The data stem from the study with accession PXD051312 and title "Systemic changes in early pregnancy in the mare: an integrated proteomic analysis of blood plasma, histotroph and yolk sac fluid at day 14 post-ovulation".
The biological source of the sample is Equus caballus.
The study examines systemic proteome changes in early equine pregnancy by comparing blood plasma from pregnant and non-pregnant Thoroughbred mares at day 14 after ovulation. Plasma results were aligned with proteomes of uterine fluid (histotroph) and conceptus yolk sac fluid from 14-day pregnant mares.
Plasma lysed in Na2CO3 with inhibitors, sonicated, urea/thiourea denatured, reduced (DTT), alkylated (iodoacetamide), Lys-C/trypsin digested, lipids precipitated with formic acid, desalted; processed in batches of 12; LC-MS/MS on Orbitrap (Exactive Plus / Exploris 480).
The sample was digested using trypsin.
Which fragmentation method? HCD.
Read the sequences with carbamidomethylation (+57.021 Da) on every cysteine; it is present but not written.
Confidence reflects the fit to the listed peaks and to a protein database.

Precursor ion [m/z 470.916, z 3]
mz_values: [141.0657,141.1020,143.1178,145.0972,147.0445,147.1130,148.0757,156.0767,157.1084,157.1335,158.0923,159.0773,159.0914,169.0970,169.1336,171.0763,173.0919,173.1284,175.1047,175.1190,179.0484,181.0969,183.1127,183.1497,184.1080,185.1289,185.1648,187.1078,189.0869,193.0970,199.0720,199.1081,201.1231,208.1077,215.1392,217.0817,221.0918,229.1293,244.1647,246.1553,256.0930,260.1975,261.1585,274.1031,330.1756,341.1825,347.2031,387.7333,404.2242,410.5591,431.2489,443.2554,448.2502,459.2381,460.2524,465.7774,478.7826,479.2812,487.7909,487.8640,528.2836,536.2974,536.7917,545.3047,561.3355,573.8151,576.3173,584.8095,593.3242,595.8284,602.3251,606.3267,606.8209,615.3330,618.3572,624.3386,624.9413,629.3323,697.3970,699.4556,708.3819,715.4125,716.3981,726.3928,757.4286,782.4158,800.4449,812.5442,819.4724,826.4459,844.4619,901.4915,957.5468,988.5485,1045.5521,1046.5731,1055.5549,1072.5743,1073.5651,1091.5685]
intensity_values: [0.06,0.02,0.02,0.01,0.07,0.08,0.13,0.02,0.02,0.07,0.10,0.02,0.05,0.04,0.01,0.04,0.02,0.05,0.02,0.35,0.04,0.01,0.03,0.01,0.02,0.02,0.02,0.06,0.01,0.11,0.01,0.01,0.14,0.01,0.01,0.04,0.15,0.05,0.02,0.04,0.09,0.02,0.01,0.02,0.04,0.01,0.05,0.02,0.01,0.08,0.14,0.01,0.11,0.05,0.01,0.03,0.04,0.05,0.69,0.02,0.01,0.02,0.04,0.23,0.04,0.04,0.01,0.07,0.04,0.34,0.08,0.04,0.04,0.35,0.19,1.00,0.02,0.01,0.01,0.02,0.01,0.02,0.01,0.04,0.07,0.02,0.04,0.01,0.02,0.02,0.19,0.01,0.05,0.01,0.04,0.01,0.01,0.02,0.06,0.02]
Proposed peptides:
- YGTDLSRGLTTAR: 99%
Modified residues: none
Theoretical neutral mass: 1409.7263 Da
Share of listed intensity explained: 74%
Bond coverage: 12 of 12
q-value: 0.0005
Precursor neutral mass: 1409.726 Da
Labelled peaks: 175.12 = y1; 246.16 = y2; 347.20 = y3; 448.25 = y4; 561.34 = y5; 618.36 = y6; 387.73 = y7^2+; 431.25 = y8^2+; 487.79 = y9^2+; 545.30 = y10^2+; 595.83 = y11^2+; 624.34 = y12^2+; 221.09 = b2; 157.11 = y1-18; 158.09 = y1-17; 229.13 = y2-17; 330.18 = y3-17; 757.43 = y7-17; 844.46 = y8-17; 957.55 = y9-17; 478.78 = y9-18^2+; 479.28 = y9-17^2+; 1072.57 = y10-17; 536.30 = y10-18^2+; 536.79 = y10-17^2+; 615.33 = y12-18^2+; 193.10 = a2; 141.07 = int. GT-18; 145.10 = int. TA-28; 159.08 = int. GT; 173.09 = int. TA; 173.13 = int. LS-28; 183.11 = int. LS-18; 189.09 = int. TD-28; 199.07 = int. TD-18; 201.12 = int. LS; 215.14 = int. LT; 217.08 = int. TD; 256.09 = int. GTD-18; 274.10 = int. GTD